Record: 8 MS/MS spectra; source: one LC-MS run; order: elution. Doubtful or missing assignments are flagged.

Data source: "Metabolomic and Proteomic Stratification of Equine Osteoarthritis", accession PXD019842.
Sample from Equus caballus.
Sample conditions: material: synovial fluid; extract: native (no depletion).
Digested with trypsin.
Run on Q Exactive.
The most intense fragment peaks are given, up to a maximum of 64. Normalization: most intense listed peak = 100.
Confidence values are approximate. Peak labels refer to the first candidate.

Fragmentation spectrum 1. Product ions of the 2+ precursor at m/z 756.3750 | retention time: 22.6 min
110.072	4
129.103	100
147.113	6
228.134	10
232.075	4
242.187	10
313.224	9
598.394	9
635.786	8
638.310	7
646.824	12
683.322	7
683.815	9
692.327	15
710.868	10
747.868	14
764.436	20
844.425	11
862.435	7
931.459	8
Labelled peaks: 147.113 is y1, 635.786 is y10^2, 692.327 is y11^2, 242.187 is b2, 683.322 is b11^2, 129.103 is y1-H2O, 683.815 is y11-NH3^2, 747.868 is parent-NH3^2
Sequence: KLVQDIQEEMEK + a sodium ion in place of a proton (+21.982 Da) (site open)
Estimated confidence: toss-up, 40%
Next best: something unlisted (toss-up, 60%)

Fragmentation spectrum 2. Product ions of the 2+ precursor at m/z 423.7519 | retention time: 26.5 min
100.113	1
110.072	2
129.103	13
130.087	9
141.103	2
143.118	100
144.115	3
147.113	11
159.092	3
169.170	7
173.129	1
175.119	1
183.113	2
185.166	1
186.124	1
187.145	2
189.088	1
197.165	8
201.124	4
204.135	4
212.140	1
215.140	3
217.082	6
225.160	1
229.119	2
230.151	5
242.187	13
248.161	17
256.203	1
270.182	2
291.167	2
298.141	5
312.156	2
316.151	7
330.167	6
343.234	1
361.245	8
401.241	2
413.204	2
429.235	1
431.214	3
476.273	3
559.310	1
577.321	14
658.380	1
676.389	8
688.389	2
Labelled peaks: 147.113 is y1, 248.161 is y2, 361.245 is y3, 476.273 is y4, 577.321 is y5, 676.389 is y6, 270.182 is b2, 129.103 is y1-H2O, 130.087 is y1-NH3, 230.151 is y2-H2O, 559.310 is y5-H2O, 658.380 is y6-H2O, 143.118 is a1, 242.187 is a2, 343.234 is a3, 173.129 is VT-CO internal, 183.113 is VT-H2O internal, 187.145 is LT-CO internal, 189.088 is TD-CO internal, 201.124 is VT internal, 215.140 is LT internal, 217.082 is TD internal, 229.119 is DL internal, 298.141 is VTD-H2O internal, 312.156 is TDL-H2O internal, 316.151 is VTD internal, 330.167 is TDL internal, 429.235 is VTDL internal, 431.214 is TDLT internal
Sequence: (+57.02)-IVTDLTK
Estimated confidence: toss-up, 45%
Next best: (+57.02)-LVTDLTK (toss-up, 45%)
The sequence fits with Ile and with Leu.

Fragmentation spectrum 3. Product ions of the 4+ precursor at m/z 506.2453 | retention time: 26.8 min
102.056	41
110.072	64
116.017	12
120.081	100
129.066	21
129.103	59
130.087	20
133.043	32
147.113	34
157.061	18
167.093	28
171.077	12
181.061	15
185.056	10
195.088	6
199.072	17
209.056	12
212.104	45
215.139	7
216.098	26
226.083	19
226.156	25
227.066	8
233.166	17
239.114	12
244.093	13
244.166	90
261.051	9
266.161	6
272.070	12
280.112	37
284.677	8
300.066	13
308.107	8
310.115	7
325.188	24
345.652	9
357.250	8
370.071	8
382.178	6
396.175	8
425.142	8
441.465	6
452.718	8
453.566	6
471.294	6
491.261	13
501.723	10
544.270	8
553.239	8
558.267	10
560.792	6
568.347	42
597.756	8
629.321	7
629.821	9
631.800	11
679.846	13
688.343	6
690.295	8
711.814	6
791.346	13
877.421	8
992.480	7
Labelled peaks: 147.113 is y1, 244.166 is y2, 357.250 is y3, 471.294 is y4, 568.347 is y5, 284.677 is y5^2, 992.480 is y8, 560.792 is y9^2, 629.321 is y10^2, 679.846 is y11^2, 453.566 is y11^3, 491.261 is y12^3, 244.093 is b2, 129.103 is y1-H2O, 130.087 is y1-NH3, 226.156 is y2-H2O, 226.083 is b2-H2O, 227.066 is b2-NH3, 216.098 is a2, 212.104 is PN internal, 215.139 is LT internal, 239.114 is TH internal, 266.161 is HK internal, 280.112 is C(+57.02)F-CO internal, 308.107 is C(+57.02)F internal, 310.115 is DH(+57.02) internal, 325.188 is PNL internal, 425.142 is DDH(+57.02) internal, 553.239 is KDDH(+57.02) internal, 102.056 is immonium E, 110.072 is immonium H, 120.081 is immonium F, 133.043 is immonium C(cam), 629.821 is y10^2 13C
Sequence: NEC(+57.02)FLTHKDDH(+57.02)PNLPK
Estimated confidence: toss-up, 50%
Next best: NEC(+57.02)FLTHKDD(+57.02)HPNLPK (long shot, 10%); NEC(+57.02)FLTHKD(+57.02)DHPNLPK (long shot, 10%); something unlisted (long shot, 30%)
Localization is not certain.

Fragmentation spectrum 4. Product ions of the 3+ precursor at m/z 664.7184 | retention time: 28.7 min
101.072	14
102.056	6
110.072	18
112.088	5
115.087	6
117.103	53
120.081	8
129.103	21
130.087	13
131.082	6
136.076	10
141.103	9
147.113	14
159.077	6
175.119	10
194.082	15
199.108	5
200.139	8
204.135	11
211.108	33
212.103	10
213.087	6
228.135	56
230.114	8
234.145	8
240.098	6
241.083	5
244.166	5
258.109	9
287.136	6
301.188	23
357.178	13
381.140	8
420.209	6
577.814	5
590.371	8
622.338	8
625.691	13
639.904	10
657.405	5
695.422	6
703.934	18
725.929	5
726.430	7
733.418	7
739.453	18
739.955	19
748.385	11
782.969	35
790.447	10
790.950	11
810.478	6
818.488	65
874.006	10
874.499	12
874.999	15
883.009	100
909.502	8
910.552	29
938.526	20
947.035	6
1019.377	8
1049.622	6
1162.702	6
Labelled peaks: none made
Sequence: none found

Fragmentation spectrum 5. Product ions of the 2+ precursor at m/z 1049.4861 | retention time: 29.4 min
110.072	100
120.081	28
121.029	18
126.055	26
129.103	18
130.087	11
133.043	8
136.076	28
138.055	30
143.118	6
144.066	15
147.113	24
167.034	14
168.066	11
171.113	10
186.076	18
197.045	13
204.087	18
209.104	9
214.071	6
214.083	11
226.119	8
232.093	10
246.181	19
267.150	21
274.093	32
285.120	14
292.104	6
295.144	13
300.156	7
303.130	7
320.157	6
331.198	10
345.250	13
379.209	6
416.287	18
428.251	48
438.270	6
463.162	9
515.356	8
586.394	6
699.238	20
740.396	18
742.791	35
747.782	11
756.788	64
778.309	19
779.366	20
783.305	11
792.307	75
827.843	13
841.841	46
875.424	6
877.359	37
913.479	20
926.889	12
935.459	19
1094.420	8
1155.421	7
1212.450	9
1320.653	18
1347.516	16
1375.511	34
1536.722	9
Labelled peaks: 147.113 is y1, 246.181 is y2, 345.250 is y3, 416.287 is y4, 515.356 is y5, 586.394 is y6, 1536.722 is y14, 232.093 is b3, 303.130 is b4, 463.162 is b5, 699.238 is b7, 1155.421 is b11, 1212.450 is b12, 1375.511 is b13, 756.788 is b14^2, 792.307 is b15^2, 841.841 is b16^2, 877.359 is b17^2, 926.889 is b18^2, 129.103 is y1-H2O, 130.087 is y1-NH3, 214.083 is b3-H2O, 285.120 is b4-H2O, 747.782 is b14-H2O^2, 783.305 is b15-H2O^2, 1347.516 is a13, 143.118 is AV-CO internal, 171.113 is AV internal, 209.104 is HA internal, 379.209 is HAVA internal, 110.072 is immonium H, 133.043 is immonium C(cam), 136.076 is immonium Y
Sequence: SGSAC(+57.02)VDTPEEGYHAVAVVK with a sodium ion in place of a proton (+21.982 Da); the site is not settled
Estimated confidence: very likely, 90%
Taxon: Equus caballus

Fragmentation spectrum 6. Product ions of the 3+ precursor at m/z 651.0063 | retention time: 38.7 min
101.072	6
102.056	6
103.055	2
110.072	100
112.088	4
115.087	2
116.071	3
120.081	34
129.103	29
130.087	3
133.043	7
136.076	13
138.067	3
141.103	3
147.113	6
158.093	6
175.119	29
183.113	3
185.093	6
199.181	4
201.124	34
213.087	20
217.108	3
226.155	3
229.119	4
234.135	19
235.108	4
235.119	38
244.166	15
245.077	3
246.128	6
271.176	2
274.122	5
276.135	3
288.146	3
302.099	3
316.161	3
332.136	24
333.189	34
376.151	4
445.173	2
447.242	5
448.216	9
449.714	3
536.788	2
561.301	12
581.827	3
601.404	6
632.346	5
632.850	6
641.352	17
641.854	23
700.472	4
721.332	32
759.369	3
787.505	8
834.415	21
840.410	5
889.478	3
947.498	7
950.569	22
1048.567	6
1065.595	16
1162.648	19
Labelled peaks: 175.119 is y1, 333.189 is y3, 448.216 is y4, 561.301 is y5, 721.332 is y6, 834.415 is y7, 947.498 is y8, 229.119 is b2, 158.093 is y1-NH3, 316.161 is y3-NH3, 201.124 is a2, 101.072 is immonium Q, 102.056 is immonium E, 112.088 is immonium R-NH3, 120.081 is immonium F, 133.043 is immonium C(cam)
Sequence: N(+0.98)LKKEDFQLLC(+57.02)LDGTR
Estimated confidence: very likely, 90%
Error: +4.6 ppm; Intensity explained: 34%; Bond coverage: 8 of 15; Taxon: Equus caballus

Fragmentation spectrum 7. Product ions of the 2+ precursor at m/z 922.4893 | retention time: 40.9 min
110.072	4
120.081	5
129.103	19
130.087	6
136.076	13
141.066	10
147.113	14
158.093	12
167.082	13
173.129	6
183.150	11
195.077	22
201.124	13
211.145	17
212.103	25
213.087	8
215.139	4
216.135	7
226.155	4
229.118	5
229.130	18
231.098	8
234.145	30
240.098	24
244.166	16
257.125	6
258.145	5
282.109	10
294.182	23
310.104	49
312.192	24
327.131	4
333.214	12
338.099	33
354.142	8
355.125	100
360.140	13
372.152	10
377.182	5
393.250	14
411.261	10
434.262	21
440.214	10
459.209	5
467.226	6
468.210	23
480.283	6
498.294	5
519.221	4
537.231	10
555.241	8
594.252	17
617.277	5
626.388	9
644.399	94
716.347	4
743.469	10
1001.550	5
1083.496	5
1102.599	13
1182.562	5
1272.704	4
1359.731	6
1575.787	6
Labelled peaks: none made
Sequence: unidentified

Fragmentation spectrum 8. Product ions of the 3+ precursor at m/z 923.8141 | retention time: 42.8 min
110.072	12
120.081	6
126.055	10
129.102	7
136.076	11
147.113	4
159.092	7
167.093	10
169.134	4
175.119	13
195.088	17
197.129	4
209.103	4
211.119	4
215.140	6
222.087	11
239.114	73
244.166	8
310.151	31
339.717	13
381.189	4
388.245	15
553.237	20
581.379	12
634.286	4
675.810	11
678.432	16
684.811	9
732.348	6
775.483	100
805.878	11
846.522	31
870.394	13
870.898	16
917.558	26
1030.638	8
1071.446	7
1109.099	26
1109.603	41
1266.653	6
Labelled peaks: none made
Sequence: unidentified